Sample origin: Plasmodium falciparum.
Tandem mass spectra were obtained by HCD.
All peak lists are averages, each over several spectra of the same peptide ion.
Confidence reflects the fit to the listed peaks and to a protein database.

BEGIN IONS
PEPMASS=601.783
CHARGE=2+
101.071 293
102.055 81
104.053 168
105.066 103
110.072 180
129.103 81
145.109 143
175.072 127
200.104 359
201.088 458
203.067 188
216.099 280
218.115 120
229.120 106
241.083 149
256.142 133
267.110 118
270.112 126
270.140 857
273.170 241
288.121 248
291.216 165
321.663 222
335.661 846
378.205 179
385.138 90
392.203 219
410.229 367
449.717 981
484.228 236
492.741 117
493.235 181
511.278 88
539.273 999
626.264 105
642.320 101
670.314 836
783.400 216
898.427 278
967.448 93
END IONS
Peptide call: [+144.1021]-QHEMLDSQA - 99%
Mods: an iTRAQ 4-plex tag on the N-terminus
Calculated monoisotopic mass: 1201.5519 Da
Order taken from the database: Q8-A9
Annotation:
101.071,imm Q
102.055,imm E
104.053,imm M
110.072,imm H
145.109,tag ion
175.072,int(DS-CO)
200.104,y2-H2O
201.088,y2-NH3
203.067,int(DS)
216.099,int(SQ)
218.115,y2
229.120,int(LD)
267.110,int(HE)
273.170,b1
288.121,y3-NH3
335.661,b4(2+)
392.203,b5(2+)
410.229,b2
449.717,b6(2+)
484.228,b7-H2O(2+)
493.235,b7(2+)
511.278,a3
539.273,b3
642.320,a4
670.314,b4
783.400,b5
898.427,b6
967.448,b7-H2O